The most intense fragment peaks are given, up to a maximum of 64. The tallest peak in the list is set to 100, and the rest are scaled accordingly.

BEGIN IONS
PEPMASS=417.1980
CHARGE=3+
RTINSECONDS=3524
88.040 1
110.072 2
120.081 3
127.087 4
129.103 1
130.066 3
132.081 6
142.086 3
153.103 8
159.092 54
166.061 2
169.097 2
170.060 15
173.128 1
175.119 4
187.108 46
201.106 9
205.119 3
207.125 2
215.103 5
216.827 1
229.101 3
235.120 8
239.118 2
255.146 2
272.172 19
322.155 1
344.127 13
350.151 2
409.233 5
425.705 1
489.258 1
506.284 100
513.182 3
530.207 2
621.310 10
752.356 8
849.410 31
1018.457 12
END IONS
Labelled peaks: 175.119 is y1 +R; 272.172 is y2 +P; 409.233 is y3 +H; 205.119 is y3(2+); 506.284 is y4 +P; 621.310 is y5 +D; 752.356 is y6 +M; 849.410 is y7 +P; 215.103 is b2 +DV; 255.146 is y2-NH3; 489.258 is y4-NH3; 1018.457 is y8-NH3; 88.040 is a1; 187.108 is a2; 201.106 is internal-PM-CO; 207.125 is internal-PH-CO; 229.101 is internal-PM; 235.120 is internal-PH; 344.127 is internal-PMD; 530.207 is internal-WPMD; 110.072 is H immonium; 159.092 is W immonium
Putative peptide: DVWPMDPHPR, high, 99%
Mods: none
Chemical formula: C56H80N16O15S
Calculated mass: 1248.5710 Da
Mass error: +1.0 ppm
Bonds covered: 8 of 9
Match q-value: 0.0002
Organism: Homo sapiens
Stretches of unproven order: D1-V2

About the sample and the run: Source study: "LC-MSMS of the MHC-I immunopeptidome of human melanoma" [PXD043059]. Sample organism: Homo sapiens. Sample conditions: extract: MHC class I immunoprecipitated peptides. The peptides were measured without protease digestion. The instrument was orbitrap.